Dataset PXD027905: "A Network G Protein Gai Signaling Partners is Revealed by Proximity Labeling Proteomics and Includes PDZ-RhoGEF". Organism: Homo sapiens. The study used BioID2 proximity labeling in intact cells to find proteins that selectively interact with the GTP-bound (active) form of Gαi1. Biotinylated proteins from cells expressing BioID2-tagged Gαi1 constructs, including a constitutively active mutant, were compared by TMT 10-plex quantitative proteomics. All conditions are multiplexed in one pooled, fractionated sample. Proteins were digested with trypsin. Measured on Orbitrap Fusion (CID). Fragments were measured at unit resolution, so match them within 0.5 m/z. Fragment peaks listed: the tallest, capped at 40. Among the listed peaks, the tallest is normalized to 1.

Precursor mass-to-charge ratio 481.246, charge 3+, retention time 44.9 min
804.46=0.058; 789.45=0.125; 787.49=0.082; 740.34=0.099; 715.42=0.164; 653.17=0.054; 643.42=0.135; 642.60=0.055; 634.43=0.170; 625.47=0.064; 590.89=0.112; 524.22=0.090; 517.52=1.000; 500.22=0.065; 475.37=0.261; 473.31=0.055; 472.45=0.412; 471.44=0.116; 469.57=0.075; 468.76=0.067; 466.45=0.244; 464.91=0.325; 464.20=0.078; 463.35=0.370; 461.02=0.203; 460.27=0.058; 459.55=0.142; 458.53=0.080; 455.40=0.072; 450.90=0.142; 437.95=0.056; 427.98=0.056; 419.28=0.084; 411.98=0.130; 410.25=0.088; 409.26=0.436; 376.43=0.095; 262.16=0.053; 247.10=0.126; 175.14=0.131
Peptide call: (tmt)-RSTQSEDFSR
Match confidence: 99%
Chemical formula: C56[13C]4H97N18[15N]O22 | Backbone bonds with an ion: 6 of 9 | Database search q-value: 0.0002 | Protein match: Ras GTPase-activating protein nGAP (RASAL2, Q9UJF2) | Location: 837-846 | Taxon: Homo sapiens | Neutral mass: 1440.716 Da | Residues the ladder does not order: R1-Q4
Peaks accounted for: y1 175.14, y2 262.16, y3 409.26, y3 M+1 410.25, b6-H2O++ 450.90, b2-H2O 455.40, precursor-H2O+++ 475.37, b7++ 517.52, y4 524.22, b8++ 590.89, b9-H2O++ 625.47, b9++ 634.43, y5 653.17, y6 740.34, b5 789.45